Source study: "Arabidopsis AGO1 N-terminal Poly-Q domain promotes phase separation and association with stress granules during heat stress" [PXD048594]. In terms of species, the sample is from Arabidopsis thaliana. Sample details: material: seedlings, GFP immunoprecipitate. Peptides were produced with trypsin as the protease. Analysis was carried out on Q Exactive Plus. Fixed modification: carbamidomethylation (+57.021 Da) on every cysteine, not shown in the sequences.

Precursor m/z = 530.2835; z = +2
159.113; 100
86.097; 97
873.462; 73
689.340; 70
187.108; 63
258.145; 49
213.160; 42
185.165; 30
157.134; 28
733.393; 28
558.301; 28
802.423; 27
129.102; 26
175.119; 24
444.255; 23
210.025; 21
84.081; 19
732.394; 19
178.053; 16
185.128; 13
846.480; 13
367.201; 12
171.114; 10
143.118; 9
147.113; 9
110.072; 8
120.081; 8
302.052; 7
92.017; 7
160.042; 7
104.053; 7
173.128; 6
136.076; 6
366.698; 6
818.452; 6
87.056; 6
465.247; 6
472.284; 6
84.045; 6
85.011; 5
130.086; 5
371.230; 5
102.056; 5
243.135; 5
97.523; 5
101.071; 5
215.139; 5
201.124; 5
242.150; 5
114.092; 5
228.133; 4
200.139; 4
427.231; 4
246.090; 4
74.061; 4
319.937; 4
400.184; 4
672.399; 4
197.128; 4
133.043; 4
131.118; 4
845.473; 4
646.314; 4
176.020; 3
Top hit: SVAIMNPATR - 0.99
PTMs: none
Formula: C44H78N14O14S
Precursor error: -1.7 ppm
Bonds covered: 6 of 9
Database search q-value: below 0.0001
Precursor neutral mass: 1058.552 Da
Residues the ladder does not order: S1-V2, P7-T9
Peaks accounted for:
159.113; 100 a2
86.097; 97 imm L/I
873.462; 73 y8
689.340; 70 y6
187.108; 63 b2
258.145; 49 b3
213.160; 42 ?
185.165; 30 ?
157.134; 28 int(AI-CO)
733.393; 28 ?
558.301; 28 y5
802.423; 27 y7
129.102; 26 ?
175.119; 24 y1
444.255; 23 y4
210.025; 21 ?
84.081; 19 ?
732.394; 19 ?
178.053; 16 ?
185.128; 13 int(AI)
846.480; 13 ?
367.201; 12 ?
171.114; 10 int(VA)
143.118; 9 int(VA-CO)
147.113; 9 ?
110.072; 8 ?
120.081; 8 ?
302.052; 7 ?
92.017; 7 ?
160.042; 7 ?
104.053; 7 imm M
173.128; 6 ?
136.076; 6 ?
366.698; 6 ?
818.452; 6 ?
87.056; 6 imm N
465.247; 6 ?
472.284; 6 ?
84.045; 6 ?
85.011; 5 ?
130.086; 5 ?
371.230; 5 b4
102.056; 5 ?
243.135; 5 ?
97.523; 5 ?
101.071; 5 ?
215.139; 5 ?
201.124; 5 ?
242.150; 5 ?
114.092; 5 ?
228.133; 4 ?
200.139; 4 ?
427.231; 4 y4-NH3
246.090; 4 int(MN)
74.061; 4 imm T
319.937; 4 ?
400.184; 4 ?
672.399; 4 ?
197.128; 4 ?
133.043; 4 ?
131.118; 4 ?
845.473; 4 ?
646.314; 4 ?
176.020; 3 ?